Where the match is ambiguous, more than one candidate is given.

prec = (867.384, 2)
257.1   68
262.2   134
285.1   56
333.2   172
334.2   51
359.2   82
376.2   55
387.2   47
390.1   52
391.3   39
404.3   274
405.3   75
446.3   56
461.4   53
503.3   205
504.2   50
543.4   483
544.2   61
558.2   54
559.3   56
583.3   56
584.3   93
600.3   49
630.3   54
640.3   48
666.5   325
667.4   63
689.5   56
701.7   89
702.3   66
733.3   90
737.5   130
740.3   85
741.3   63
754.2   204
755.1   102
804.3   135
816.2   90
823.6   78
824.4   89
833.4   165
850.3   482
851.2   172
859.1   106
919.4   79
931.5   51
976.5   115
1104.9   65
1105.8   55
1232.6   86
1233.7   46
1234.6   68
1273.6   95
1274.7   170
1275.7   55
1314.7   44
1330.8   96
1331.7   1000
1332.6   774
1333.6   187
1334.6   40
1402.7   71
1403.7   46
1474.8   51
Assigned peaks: y4 = 446.3; y5 = 503.3; y7 = 733.3; y8 = 804.3; y12 = 1330.8; y13++ = 701.7; b3 = 333.2; b4 = 404.3; b6 = 630.3; b7 = 816.2; b4-NH3 = 387.2; a4 = 376.2; b2 or y2 = 262.2; b4 13C = 405.3; y5 13C = 504.2
Best match: FNAAPEE[+57.0215]NATEGPSDK, 75%; FNAAPE[+57.0215]ENATEGPSDK, 10%
Localization is not certain.
Protein: Transcription regulatory protein SNF12 (SNF12, P53628) | Residues: 202-217 | Organism: Saccharomyces cerevisiae | Precursor neutral mass: 1732.753 Da

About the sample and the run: The sample derives from Saccharomyces cerevisiae. Sample conditions: material: Snf2-GFP affinity purification; extract: GFP nanobody pull-down, in-gel trypsin digest. Proteolysis: trypsin. Note that the instrument was Orbitrap Fusion. MS2 resolution: low (0.5 m/z tolerance).